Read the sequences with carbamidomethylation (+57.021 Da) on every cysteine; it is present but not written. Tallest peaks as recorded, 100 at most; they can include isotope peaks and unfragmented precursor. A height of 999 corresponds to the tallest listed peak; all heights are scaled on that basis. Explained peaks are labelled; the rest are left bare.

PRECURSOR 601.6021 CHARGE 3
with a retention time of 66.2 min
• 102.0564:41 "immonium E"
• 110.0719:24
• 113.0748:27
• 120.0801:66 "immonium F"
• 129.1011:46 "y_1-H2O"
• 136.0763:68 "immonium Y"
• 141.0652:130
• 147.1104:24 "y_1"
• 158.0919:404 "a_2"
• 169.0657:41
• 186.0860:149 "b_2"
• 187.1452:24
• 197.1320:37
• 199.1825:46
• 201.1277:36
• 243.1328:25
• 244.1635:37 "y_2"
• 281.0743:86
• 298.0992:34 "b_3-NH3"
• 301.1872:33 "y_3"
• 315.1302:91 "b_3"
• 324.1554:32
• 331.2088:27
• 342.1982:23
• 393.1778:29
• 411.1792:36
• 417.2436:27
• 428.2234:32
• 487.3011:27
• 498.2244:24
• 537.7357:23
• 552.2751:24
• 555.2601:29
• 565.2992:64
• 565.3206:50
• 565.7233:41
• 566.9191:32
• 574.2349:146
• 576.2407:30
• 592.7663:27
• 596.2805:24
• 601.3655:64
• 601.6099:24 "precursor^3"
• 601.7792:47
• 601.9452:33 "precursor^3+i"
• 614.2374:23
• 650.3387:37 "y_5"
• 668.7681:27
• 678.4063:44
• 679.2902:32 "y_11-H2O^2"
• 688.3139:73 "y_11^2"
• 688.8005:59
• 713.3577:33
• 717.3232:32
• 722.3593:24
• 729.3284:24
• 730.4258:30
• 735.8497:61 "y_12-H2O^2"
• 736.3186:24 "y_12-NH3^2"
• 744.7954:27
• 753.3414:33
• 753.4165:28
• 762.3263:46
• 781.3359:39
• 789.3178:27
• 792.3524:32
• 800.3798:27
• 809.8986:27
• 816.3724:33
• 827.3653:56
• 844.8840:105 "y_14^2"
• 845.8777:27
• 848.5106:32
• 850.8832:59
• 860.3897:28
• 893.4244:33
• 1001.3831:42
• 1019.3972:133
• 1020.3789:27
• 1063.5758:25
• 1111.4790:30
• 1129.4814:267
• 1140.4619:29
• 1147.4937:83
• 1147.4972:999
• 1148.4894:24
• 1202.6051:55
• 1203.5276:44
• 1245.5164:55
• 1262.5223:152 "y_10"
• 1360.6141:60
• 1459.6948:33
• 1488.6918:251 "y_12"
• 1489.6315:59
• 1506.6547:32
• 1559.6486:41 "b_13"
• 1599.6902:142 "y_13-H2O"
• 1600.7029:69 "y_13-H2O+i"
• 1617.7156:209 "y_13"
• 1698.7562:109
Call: NAELIDPSFQWYGPK + a calcium ion in place of two protons (+37.947 Da) (site open) (0.90)

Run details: Organisms in this study: Pan troglodytes and Pongo pygmaeus. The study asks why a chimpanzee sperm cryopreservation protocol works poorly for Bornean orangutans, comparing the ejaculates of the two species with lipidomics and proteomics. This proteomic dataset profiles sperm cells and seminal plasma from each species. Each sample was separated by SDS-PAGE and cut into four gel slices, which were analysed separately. Sample conditions: material: sperm cells. The proteins had been digested by trypsin. The mass spectrometer used for acquisition was Orbitrap Fusion.